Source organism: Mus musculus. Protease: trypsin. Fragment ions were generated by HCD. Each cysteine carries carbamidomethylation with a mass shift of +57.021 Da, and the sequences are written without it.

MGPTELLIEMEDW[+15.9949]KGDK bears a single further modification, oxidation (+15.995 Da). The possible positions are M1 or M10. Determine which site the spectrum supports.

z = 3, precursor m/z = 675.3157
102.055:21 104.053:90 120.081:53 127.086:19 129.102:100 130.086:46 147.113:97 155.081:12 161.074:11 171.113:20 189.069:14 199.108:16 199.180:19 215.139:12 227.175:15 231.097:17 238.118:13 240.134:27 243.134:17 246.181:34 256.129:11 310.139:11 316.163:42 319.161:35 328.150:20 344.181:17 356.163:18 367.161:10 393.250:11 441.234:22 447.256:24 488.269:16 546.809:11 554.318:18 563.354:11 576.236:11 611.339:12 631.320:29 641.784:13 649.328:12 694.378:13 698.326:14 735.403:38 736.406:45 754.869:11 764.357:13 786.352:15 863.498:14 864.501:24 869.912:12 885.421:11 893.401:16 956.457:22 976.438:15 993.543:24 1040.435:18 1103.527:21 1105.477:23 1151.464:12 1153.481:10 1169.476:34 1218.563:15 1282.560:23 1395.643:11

Result: site M10, MGPTELLIEM[+15.9949]EDW[+15.9949]KGDK. The site that agrees with y8 at 1040.435, y9 at 1169.476 and y10 at 1282.560 is M10 and not M1.

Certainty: 90%
Fragment ions: 102.055 is imm(E), 104.053 is imm(M), 127.086 is int. GP-CO, 129.102 is y1-H2O, 130.086 is y1-NH3, 147.113 is y1, 155.081 is int. GP, 161.074 is a2, 171.113 is int. PT-CO, 189.069 is b2, 199.108 is int. PT, 199.180 is int. LL-CO, 215.139 is int. EL-CO, 227.175 is int. LL, 231.097 is int. TE, 238.118 is int. GPT-H2O, 243.134 is int. EL, 256.129 is int. GPT, 310.139 is int. PTE-H2O, 316.163 is y5-H2O²⁺, 319.161 is y3, 328.150 is int. PTE, 344.181 is int. TEL, 441.234 is int. PTEL, 447.256 is y4, 554.318 is int. PTELL, 576.236 is y9-H2O²⁺, 631.320 is y5-H2O, 641.784 is y10²⁺, 649.328 is y5, 698.326 is y11²⁺, 754.869 is y12²⁺, 764.357 is y6, 869.912 is y14²⁺, 893.401 is y7, 976.438 is y8-CH4SO, 1040.435 is y8, 1105.477 is y9-CH4SO, 1151.464 is y9-H2O, 1169.476 is y9, 1218.563 is y10-CH4SO, 1282.560 is y10, 1395.643 is y11